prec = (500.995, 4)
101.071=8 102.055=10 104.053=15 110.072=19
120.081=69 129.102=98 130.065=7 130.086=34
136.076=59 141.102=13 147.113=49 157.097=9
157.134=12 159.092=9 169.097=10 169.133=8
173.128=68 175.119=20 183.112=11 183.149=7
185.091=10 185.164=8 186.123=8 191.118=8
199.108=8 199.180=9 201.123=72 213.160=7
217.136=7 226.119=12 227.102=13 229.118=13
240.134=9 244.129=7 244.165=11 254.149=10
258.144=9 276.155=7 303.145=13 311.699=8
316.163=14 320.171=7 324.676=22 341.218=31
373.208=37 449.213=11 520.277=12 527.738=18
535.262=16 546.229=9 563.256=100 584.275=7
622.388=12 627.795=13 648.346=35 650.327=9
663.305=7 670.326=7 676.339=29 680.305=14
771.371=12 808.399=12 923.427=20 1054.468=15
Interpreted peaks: 147.113 [y1 +K], 276.155 [y2 +E], 373.208 [y3 +P], 520.277 [y4 +F], 680.305 [y5 +C(+57.02)], 808.399 [y6 +K], 923.427 [y7 +D], 1054.468 [y8 +M], 527.738 [y8++], 584.275 [y9++ +L], 627.795 [y10++ +S], 320.171 [b2 +YR], 449.213 [b3 +E], 563.256 [b4 +N], 676.339 [b5 +I], 129.102 [y1-H2O], 130.086 [y1-NH3], 258.144 [y2-H2O], 303.145 [b2-NH3], 546.229 [b4-NH3], 535.262 [a4], 648.346 [a5], 173.128 [SL-CO internal], 183.112 [SL-H2O internal], 199.108 [PE-CO internal], 201.123 [SL internal], 227.102 [PE internal], 244.129 [DK internal], 102.055 [E immonium], 104.053 [M immonium], 120.081 [F immonium], 136.076 [Y immonium]
Peptide matches:
  YRENIASLMDKC(+57.02)FPEK (99%)
PTMs: carbamidomethylation on C12 | Monoisotopic mass: 1999.9496 Da | Matched intensity: 72% | Backbone bonds with an ion: 14 of 15 | Species: Homo sapiens

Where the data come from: organism=Homo sapiens. Sample details: material: peripheral blood mononuclear cells; treatment: inflammatory stimulation plus dexamethasone; extract: nuclear proteins; method: Q Exactive LC-MS/MS. The digestion used trypsin. Peptide fragmentation: HCD.